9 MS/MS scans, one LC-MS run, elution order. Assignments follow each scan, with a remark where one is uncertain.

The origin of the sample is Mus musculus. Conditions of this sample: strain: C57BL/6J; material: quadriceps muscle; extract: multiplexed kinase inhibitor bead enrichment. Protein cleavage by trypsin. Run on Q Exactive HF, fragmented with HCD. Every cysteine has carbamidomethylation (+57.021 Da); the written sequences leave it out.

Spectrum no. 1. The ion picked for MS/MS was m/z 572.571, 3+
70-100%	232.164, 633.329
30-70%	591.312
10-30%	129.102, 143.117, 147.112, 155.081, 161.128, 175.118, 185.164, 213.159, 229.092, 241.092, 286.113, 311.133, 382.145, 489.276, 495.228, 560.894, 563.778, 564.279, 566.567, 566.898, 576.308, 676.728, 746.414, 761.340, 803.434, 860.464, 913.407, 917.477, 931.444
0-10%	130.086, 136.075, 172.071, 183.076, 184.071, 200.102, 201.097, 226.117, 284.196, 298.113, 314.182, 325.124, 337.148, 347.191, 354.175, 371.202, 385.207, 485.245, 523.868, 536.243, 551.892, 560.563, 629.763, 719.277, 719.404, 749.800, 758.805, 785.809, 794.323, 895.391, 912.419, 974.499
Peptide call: QAEEAEEQSNTNLSK, carrying a calcium ion in place of two protons (+37.947 Da) at an undetermined site
Confidence: 0.40
Ion assignments:
147.112,y1+
629.763,y11++
758.805,y13++
794.323,y14++
200.102,b2+
129.102,y1-H2O+
130.086,y1-NH3+
749.800,y13-H2O++
785.809,y14-NH3++
183.076,b2-NH3+
311.133,b3-H2O+
566.567,precursor-H2O+++
566.898,precursor-NH3+++

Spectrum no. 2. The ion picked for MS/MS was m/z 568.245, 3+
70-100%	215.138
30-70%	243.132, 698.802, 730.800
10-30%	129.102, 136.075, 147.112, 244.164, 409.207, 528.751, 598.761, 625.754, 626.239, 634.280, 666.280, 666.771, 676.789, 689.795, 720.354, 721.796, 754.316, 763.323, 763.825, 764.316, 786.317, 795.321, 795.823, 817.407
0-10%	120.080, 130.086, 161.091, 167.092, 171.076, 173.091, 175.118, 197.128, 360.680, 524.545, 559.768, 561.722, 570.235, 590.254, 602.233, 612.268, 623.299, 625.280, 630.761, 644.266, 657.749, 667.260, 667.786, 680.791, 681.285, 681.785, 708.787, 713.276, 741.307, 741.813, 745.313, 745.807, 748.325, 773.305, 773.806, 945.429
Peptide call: LEEAGGATSAQIEM[Oxidation]NK and a calcium ion in place of two protons (+37.947 Da), position not fixed by the fragments
Confidence: 0.40
Ion assignments:
147.112,y1+
630.761,y12++
666.280,y13++
730.800,y14++
795.321,y15++
243.132,b2+
129.102,y1-H2O+
130.086,y1-NH3+
598.761,y12-CH4SO++
634.280,y13-CH4SO++
698.802,y14-CH4SO++
721.796,y14-H2O++
763.323,y15-CH4SO++
786.317,y15-H2O++
215.138,a2+
763.825,y15-CH4SO++ isotope
795.823,y15++ isotope

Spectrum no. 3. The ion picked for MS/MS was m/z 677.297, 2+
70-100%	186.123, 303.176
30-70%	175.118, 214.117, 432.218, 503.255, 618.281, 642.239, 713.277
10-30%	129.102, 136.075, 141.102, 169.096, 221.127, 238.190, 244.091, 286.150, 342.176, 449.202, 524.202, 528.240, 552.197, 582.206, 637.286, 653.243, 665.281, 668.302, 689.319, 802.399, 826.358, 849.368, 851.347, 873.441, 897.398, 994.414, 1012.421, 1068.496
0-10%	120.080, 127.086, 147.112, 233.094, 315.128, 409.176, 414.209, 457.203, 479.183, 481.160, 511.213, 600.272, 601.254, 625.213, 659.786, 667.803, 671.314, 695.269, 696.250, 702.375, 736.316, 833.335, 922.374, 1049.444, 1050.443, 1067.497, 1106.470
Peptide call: NVQDAIADAEQR + an aluminium ion in place of three protons (+23.958 Da) (site open)
Confidence: 0.90
Ion assignments:
175.118,y1+
303.176,y2+
432.218,y3+
503.255,y4+
618.281,y5+
689.319,y6+
802.399,y7+
873.441,y8+
1012.421,y9+
214.117,b2+
342.176,b3+
481.160,b4+
552.197,b5+
665.281,b6+
736.316,b7+
851.347,b8+
922.374,b9+
286.150,y2-NH3+
414.209,y3-H2O+
600.272,y5-H2O+
601.254,y5-NH3+
671.314,y6-H2O+
994.414,y9-H2O+
833.335,b8-H2O+
186.123,a2+
524.202,a5+
637.286,a6+

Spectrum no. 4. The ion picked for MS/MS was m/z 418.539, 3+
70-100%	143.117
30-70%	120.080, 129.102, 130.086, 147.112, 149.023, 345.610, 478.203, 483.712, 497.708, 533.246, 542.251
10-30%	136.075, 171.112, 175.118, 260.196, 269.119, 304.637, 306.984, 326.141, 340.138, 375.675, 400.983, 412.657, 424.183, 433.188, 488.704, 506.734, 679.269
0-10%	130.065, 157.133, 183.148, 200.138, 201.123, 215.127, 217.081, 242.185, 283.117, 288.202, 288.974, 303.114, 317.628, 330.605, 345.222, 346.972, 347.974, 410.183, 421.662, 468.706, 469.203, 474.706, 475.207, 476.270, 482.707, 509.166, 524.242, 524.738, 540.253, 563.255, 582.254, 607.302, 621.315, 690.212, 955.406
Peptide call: GLAGVENVSELK plus a calcium ion in place of two protons (+37.947 Da), site not determined
Confidence: 0.90
Ion assignments:
147.112,y1+
260.196,y2+
476.270,y4+
506.734,y9++
542.251,y10++
171.112,b2+
679.269,b7+
129.102,y1-H2O+
130.086,y1-NH3+
242.185,y2-H2O+
533.246,y10-H2O++
143.117,a2+

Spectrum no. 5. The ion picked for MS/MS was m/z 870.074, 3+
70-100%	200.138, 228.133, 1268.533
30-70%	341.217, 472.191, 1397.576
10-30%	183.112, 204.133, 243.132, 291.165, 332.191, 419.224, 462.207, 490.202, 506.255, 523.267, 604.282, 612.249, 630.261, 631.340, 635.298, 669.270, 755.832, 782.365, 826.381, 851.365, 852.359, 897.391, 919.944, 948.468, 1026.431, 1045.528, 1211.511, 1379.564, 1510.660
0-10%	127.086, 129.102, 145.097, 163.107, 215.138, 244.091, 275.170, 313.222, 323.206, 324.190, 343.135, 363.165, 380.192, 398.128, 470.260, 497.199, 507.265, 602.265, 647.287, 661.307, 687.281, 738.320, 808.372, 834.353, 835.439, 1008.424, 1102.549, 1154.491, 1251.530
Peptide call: no peptide assigned

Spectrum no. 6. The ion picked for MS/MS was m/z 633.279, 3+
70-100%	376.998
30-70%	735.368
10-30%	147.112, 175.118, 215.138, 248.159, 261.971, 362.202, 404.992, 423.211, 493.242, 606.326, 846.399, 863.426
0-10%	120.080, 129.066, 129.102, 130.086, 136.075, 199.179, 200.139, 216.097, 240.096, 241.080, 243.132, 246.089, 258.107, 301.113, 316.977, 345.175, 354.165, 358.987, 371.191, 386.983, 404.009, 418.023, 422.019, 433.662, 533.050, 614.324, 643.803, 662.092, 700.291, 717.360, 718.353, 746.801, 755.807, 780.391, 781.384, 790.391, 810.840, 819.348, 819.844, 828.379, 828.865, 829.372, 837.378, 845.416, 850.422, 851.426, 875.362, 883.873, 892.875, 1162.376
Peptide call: LEQQVDDLEGSLEQEK and a calcium ion in place of two protons (+37.947 Da), position not fixed by the fragments
Confidence: 0.40
Ion assignments:
147.112,y1+
790.391,y7+
700.291,y12++
892.875,y15++
243.132,b2+
371.191,b3+
129.102,y1-H2O+
130.086,y1-NH3+
755.807,y13-NH3++
819.348,y14-H2O++
819.844,y14-NH3++
883.873,y15-H2O++
354.165,b3-NH3+
215.138,a2+

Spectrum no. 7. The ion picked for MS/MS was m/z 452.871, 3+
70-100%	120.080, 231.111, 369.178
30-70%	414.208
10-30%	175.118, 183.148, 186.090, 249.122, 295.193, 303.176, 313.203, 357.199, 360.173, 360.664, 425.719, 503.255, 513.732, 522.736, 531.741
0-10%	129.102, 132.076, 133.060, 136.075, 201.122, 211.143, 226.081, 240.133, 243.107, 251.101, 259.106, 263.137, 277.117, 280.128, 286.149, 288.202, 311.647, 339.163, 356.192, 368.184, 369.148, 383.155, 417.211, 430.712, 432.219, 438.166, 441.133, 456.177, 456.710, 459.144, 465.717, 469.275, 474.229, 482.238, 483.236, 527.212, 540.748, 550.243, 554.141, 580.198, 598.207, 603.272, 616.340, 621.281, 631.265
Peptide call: EFDDLPLAEQR + an aluminium ion in place of three protons (+23.958 Da) (site open)
Confidence: 0.90
Ion assignments:
175.118,y1+
303.176,y2+
432.219,y3+
503.255,y4+
616.340,y5+
357.199,y6++
483.236,y8++
540.748,y9++
277.117,b2+
286.149,y2-NH3+
414.208,y3-H2O+
474.229,y8-H2O++
531.741,y9-H2O++
259.106,b2-H2O+
249.122,a2+
120.080,immonium F

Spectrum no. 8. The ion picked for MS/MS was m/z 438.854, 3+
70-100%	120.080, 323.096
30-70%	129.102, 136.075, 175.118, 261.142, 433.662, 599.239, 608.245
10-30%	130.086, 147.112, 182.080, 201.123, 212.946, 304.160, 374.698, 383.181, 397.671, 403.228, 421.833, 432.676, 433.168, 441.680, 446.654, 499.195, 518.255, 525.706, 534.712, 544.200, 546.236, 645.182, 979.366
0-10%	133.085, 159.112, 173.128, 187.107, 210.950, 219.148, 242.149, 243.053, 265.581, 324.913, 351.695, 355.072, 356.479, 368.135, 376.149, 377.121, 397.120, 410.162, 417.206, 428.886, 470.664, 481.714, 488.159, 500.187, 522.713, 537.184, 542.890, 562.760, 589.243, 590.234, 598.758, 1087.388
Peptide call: VFADYEEYIK + a potassium ion in place of a proton (+37.956 Da) (site open)
Confidence: 0.90
Ion assignments:
147.112,y1+
441.680,y6++
499.195,y7++
534.712,y8++
608.245,y9++
129.102,y1-H2O+
130.086,y1-NH3+
432.676,y6-H2O++
433.168,y6-NH3++
979.366,y7-H2O+
525.706,y8-H2O++
599.239,y9-H2O++
219.148,a2+
120.080,immonium F
136.075,immonium Y

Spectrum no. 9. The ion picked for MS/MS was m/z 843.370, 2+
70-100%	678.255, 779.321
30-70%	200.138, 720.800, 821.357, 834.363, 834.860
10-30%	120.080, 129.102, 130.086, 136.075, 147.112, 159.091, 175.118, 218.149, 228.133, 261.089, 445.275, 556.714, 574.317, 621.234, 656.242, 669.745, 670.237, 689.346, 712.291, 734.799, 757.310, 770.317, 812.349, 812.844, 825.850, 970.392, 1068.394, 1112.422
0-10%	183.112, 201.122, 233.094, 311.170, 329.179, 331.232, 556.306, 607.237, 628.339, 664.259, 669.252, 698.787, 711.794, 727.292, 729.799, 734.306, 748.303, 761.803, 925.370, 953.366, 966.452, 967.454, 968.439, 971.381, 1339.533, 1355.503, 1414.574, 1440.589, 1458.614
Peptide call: NLTEEMAGLDENIAK with a calcium ion in place of two protons (+37.947 Da); the site is not settled
Confidence: 0.90
Ion assignments:
147.112,y1+
218.149,y2+
331.232,y3+
445.275,y4+
574.317,y5+
727.292,y6+
968.439,y9+
1458.614,y13+
729.799,y13++
228.133,b2+
329.179,b3+
1112.422,b10+
1355.503,b12+
129.102,y1-H2O+
130.086,y1-NH3+
201.122,y2-NH3+
556.306,y5-H2O+
1339.533,y12-H2O+
1440.589,y13-H2O+
720.800,y13-H2O++
311.170,b3-H2O+
200.138,a2+
834.363,precursor-H2O++
834.860,precursor-NH3++